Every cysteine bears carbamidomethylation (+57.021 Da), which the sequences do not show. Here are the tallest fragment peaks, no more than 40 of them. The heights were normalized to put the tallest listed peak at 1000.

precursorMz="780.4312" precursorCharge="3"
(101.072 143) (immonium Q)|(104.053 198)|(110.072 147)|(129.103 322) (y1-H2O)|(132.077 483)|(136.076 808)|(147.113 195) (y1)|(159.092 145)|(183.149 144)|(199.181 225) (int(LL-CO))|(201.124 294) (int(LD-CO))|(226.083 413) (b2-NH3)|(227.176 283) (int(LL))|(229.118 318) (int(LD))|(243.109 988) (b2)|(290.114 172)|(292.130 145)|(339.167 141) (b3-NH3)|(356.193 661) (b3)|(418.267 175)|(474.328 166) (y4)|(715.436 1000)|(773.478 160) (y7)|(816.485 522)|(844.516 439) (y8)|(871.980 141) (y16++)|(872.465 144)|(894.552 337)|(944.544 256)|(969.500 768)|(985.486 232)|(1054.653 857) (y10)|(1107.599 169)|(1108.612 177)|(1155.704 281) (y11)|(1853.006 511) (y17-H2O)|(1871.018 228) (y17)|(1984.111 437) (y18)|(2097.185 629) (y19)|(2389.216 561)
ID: NQLLQTDDQKTPIAALDTLIK (prob. 99%)
Modifications: none
Formula: C102H175N27O35
Theoretical neutral mass: 2338.2744 Da
Error: -1.1 ppm
Bonds covered: 10 of 20
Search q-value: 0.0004
From protein: PBP1-interacting protein LSM12 (LSM12, Q38E83)
Protein positions: 110-130
Precursor neutral mass: 2338.272 Da
Order not shown by the fragments: N1-Q2, T6-K10, P12-I13, A15-D17, T18-I20

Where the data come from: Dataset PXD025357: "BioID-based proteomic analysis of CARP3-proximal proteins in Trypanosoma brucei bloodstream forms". Organism of origin: Trypanosoma brucei. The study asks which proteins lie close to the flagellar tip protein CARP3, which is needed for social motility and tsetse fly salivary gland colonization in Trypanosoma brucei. Digestion of the proteins employed trypsin. Instrument: Q Exactive. These are deconvoluted peaks, so an ion of higher charge, the precursor included, can appear at its 1+ m/z.